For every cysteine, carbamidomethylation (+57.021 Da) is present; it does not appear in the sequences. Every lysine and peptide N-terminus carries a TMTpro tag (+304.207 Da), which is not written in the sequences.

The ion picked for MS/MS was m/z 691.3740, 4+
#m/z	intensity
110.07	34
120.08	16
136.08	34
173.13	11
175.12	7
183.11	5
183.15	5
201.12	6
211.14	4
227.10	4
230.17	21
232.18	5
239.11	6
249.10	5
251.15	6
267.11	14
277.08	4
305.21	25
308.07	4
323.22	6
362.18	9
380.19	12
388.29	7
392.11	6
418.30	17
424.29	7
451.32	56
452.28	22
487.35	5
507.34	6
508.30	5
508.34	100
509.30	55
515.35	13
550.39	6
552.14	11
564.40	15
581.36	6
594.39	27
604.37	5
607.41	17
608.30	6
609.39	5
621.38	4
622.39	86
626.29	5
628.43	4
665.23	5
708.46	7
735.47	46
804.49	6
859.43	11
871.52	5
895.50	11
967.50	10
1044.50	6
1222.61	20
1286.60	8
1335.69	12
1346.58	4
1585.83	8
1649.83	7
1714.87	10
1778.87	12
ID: FGIICM(ox)EDLIHEIYTVGK
Estimated confidence: very high, 99%
Modified residues: oxidation on M6
Formula: C113[13C]14H202N24[15N]4O35S2
Monoisotopic mass: 2761.4680 Da
Share of listed intensity explained: 79%
Backbone bonds with an ion: 13 of 17
Protein: Large ribosomal subunit protein uL30 (Rpl7, P14148)
Protein positions: 204-221
Taxon: Mus musculus
Neutral mass: 2761.467 Da
Order not fixed by the main ion series: M6-D8, L9-H11
Ion assignments: 110.07 immonium H; 120.08 immonium F; 136.08 immonium Y; 173.13 internal TV-CO; 183.11 internal TV-H2O; 201.12 internal TV; 239.11 internal HE-CO; 249.10 internal HE-H2O; 251.15 internal IH; 267.11 internal HE; 277.08 internal M(ox)E; 305.21 tag ion; 308.07 internal CM(ox); 362.18 internal IHE-H2O; 380.19 internal IHE; 392.11 internal M(ox)ED; 424.29 a1; 451.32 y1; 452.28 b1; 508.34 y2; 509.30 b2; 552.14 internal CM(ox)ED; 594.39 a3; 604.37 b3-H2O; 607.41 y3; 622.39 b3; 708.46 y4; 735.47 b4; 871.52 y5; 895.50 b5; 1222.61 b8-CH4SO; 1286.60 b8; 1335.69 b9-CH4SO; 1585.83 b11-CH4SO; 1649.83 b11; 1714.87 b12-CH4SO; 1778.87 b12

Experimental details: Sample: Mus musculus. The sample: material: chondrocytes; extract: total protein (unenriched); fraction: 11. The proteins underwent trypsin digestion. Recorded on Orbitrap Fusion Lumos.